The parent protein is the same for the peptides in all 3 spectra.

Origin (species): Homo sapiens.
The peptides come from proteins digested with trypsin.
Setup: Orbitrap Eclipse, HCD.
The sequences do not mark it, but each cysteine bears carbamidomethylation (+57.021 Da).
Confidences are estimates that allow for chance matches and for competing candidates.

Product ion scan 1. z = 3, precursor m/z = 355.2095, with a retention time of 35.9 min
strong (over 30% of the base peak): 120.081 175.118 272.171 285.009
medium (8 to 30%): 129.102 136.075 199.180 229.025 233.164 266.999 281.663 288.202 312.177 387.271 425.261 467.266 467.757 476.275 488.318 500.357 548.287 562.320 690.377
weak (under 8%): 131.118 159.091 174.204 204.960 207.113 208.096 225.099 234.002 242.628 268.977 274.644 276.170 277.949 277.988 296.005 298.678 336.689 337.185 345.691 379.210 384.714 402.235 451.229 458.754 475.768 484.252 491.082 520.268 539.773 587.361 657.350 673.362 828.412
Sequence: LFLQHIHR
Assignment confidence: very strong, 99%
Identified fragments:
m/z 175.118: y1
m/z 312.177: y2
m/z 425.261: y3
m/z 562.320: y4
m/z 281.663: y4(2+)
m/z 690.377: y5
m/z 345.691: y5(2+)
m/z 402.235: y6(2+)
m/z 475.768: y7(2+)
m/z 233.164: a2
m/z 379.210: int. LQH
m/z 120.081: Imm-F

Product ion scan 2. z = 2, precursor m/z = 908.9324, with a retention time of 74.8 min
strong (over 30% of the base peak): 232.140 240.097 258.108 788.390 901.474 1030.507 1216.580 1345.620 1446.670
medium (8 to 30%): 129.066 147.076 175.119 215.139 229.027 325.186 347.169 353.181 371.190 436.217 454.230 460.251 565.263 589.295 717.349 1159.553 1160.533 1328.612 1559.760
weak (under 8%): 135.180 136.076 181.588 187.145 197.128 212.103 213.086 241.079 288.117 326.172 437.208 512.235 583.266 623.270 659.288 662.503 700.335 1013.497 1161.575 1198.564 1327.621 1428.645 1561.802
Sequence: EQLTEGEEIAQEIDGR
Assignment confidence: very strong, 99%
Identified fragments:
m/z 175.119: y1
m/z 232.140: y2
m/z 347.169: y3
m/z 460.251: y4
m/z 589.295: y5
m/z 717.349: y6
m/z 788.390: y7
m/z 901.474: y8
m/z 1030.507: y9
m/z 1159.553: y10
m/z 1216.580: y11
m/z 1345.620: y12
m/z 1446.670: y13
m/z 1559.760: y14
m/z 258.108: b2
m/z 371.190: b3
m/z 700.335: y6-17
m/z 1013.497: y9-17
m/z 1198.564: y11-18
m/z 1327.621: y12-18
m/z 1328.612: y12-17
m/z 1428.645: y13-18
m/z 240.097: b2-18
m/z 241.079: b2-17
m/z 353.181: b3-18
m/z 454.230: b4-18
m/z 583.266: b5-18
m/z 187.145: int. LT-28
m/z 197.128: int. LT-18
m/z 215.139: int. LT
m/z 288.117: int. TEG

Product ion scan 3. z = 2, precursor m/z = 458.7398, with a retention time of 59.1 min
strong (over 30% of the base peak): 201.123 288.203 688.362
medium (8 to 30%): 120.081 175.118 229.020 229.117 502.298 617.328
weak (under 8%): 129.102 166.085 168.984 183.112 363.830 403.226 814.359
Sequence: DLADVDLR
Assignment confidence: very strong, 99%
Identified fragments:
m/z 175.118: y1
m/z 288.203: y2
m/z 403.226: y3
m/z 502.298: y4
m/z 617.328: y5
m/z 688.362: y6
m/z 229.117: b2
m/z 201.123: a2

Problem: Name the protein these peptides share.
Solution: Rho GTPase-activating protein 35 (ARHGAP35, Q9NRY4).

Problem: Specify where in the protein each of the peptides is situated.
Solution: LFLQHIHR (320-327), DLADVDLR (776-783), EQLTEGEEIAQEIDGR (903-918).

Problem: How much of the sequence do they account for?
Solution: 2% of the sequence (32 out of 1499 residues).